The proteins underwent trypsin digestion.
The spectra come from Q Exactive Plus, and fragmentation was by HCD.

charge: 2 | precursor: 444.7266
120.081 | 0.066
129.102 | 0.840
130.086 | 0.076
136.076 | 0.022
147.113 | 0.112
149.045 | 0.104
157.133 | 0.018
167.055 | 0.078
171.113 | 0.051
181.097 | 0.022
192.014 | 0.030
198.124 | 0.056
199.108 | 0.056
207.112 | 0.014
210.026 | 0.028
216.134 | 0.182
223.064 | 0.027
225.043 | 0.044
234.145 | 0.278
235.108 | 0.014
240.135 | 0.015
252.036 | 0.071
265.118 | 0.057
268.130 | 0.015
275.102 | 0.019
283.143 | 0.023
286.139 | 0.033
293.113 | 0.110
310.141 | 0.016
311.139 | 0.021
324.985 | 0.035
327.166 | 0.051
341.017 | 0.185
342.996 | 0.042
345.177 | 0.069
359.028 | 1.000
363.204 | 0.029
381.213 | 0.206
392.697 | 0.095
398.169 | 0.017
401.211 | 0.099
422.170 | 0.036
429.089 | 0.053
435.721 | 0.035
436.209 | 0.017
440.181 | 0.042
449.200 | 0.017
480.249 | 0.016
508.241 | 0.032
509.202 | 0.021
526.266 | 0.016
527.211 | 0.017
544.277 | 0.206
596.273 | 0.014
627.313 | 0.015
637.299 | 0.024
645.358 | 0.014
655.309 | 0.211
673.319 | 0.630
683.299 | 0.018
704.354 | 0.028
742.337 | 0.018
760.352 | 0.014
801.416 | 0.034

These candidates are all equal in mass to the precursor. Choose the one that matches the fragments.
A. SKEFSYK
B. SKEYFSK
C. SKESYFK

Final answer: B, SKEYFSK.

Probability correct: 99%
Fragment assignments:
147.113: y1+
234.145: y2+
381.213: y3+
544.277: y4+
673.319: y5+
801.416: y6+
401.211: y6++
216.134: b2+
345.177: b3+
508.241: b4+
655.309: b5+
742.337: b6+
129.102: y1-H2O+
130.086: y1-NH3+
363.204: y3-H2O+
526.266: y4-H2O+
392.697: y6-NH3++
198.124: b2-H2O+
199.108: b2-NH3+
327.166: b3-H2O+
637.299: b5-H2O+
627.313: a5+
435.721: p-H2O++
436.209: p-NH3++
207.112: internal-FS-CO
235.108: internal-FS
265.118: internal-EY-CO
275.102: internal-EY-H2O
283.143: internal-YF-CO
293.113: internal-EY
311.139: internal-YF
398.169: internal-YFS
422.170: internal-EYF-H2O
440.181: internal-EYF
527.211: internal-EYFS
120.081: imm(F)
136.076: imm(Y)